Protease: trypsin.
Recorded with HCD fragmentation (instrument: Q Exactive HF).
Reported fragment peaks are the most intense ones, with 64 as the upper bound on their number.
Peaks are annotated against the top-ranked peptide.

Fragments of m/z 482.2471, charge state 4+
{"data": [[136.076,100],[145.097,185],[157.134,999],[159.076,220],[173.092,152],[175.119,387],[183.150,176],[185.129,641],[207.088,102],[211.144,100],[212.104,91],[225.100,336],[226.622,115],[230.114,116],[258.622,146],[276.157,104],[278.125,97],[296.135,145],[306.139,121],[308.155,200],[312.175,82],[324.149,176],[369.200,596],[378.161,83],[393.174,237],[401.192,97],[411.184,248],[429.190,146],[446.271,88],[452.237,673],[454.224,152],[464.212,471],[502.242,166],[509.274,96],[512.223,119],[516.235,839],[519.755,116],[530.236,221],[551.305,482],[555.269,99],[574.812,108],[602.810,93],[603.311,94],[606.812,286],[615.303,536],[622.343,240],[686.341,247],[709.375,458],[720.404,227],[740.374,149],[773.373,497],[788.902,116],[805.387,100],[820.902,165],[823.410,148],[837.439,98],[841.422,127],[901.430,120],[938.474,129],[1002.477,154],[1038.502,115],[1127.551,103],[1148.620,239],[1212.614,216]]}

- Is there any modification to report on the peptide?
  Yes. Modification list: oxidation on M15.

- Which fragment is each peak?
  175.12 (y1 +R), 312.18 (y2 +H), 369.20 (y3 +G), 516.24 (y4 +M[+15.9949]), 258.62 (y4++), 615.30 (y5 +V), 308.16 (y5++), 686.34 (y6 +A), 773.37 (y7 +S), 901.43 (y8 +Q), 1002.48 (y9 +T), 1212.61 (y11 +PL), 606.81 (y11++), 820.90 (y15++), 185.13 (b2 +LA), 452.24 (y4-CH4SO), 226.62 (y4-CH4SO++), 551.31 (y5-CH4SO), 276.16 (y5-CH4SO++), 622.34 (y6-CH4SO), 709.38 (y7-CH4SO), 837.44 (y8-CH4SO), 938.47 (y9-CH4SO), 1148.62 (y11-CH4SO), 574.81 (y11-CH4SO++), 788.90 (y15-CH4SO++), 157.13 (a2), 145.10 (AT-CO internal), 159.08 (TG internal), 173.09 (AT internal), 183.15 (PL-CO internal), 207.09 (SH-H2O internal), 211.14 (PL internal), 212.10 (TQ-H2O internal), 225.10 (SH internal), 230.11 (TQ internal), 393.17 (TGFS internal), 429.19 (GFSH internal)

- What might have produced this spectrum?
  LATGFSHPLTQSAVM[+15.9949]GHR [firm]

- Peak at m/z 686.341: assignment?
  Peak at m/z 686.341, assigned y6: the last 6 residues (AVMGHR), charge 1+.

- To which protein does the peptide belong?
  Cytochrome b-245 chaperone 1 (CYBC1, Q9BQA9), residues 130 to 147.

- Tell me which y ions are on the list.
  y1, y2, y3, y4, y5, y6, y7, y8, y9, y11 and y15.

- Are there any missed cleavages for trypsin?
  Missed sites: 0.